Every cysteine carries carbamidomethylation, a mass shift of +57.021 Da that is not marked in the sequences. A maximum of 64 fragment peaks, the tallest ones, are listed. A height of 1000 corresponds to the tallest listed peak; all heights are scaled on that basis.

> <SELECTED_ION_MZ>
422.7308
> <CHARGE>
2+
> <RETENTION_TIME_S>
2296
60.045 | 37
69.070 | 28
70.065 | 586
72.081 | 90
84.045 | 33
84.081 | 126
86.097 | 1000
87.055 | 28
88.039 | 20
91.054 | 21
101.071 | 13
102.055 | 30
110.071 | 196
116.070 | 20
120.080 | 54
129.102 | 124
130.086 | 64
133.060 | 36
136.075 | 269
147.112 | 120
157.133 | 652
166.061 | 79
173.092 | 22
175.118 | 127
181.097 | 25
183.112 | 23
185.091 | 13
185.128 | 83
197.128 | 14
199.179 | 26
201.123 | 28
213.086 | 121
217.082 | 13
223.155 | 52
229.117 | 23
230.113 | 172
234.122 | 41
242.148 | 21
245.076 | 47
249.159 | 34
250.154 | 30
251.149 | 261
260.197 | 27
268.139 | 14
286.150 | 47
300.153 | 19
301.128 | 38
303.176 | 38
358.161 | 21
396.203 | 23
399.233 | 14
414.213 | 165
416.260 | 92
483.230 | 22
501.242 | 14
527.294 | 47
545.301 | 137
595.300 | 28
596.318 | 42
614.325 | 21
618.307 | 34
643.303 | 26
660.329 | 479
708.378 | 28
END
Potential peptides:
#1 AIDELQR - 0.99
Molecular formula: C35H61N11O13
Monoisotopic mass: 843.4450 Da
Share of listed intensity explained: 51%
Source protein: Paramyosin (MEDL_24660, A0A8S3RM96)
Location: 519-525
Species: Mytilus edulis
Neutral mass: 843.447 Da
Peak labels: 175.12 [y1] | 303.18 [y2] | 416.26 [y3] | 545.30 [y4] | 660.33 [y5] | 185.13 [b2] | 300.15 [b3] | 286.15 [y2-NH3] | 399.23 [y3-NH3] | 527.29 [y4-H2O] | 643.30 [y5-NH3] | 157.13 [a2] | 414.21 [p-NH3^2] | 201.12 [int(ID-CO)] | 217.08 [int(DE-CO)] | 229.12 [int(ID)] | 242.15 [int(LQ)] | 245.08 [int(DE)] | 358.16 [int(IDE)] | 84.05 [E-H2O immonium] | 86.10 [L/I immonium] | 88.04 [D immonium] | 101.07 [Q immonium] | 102.06 [E immonium]

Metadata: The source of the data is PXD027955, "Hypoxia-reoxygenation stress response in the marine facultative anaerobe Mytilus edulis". Sample source (organism): Mytilus edulis. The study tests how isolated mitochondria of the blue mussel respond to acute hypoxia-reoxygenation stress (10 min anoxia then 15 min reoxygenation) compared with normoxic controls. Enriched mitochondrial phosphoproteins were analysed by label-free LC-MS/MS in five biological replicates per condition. Conditions of this sample: material: digestive gland mitochondria; extract: phosphoprotein enrichment; treatment: normoxic control. The proteins had been digested by trypsin. Instrument for these spectra: Q Exactive.